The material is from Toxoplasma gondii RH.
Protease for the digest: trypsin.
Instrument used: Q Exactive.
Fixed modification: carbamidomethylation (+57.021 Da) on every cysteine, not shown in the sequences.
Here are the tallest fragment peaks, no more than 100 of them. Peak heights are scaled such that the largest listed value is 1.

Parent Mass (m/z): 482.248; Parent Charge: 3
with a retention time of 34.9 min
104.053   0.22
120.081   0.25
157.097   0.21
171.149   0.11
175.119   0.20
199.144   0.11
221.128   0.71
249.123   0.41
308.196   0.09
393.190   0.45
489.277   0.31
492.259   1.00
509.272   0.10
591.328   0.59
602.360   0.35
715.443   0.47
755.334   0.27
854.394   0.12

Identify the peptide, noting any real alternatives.
  SPPINMDVVVMSR, 0.99

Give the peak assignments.
  492.259 y4
  591.328 y5
  393.190 y3
  755.334 b7
  104.053 immonium M
  157.097 a2
  175.119 y1
  171.149 VV-CO internal
  199.144 VV internal
  509.272 b5
  308.196 PPI internal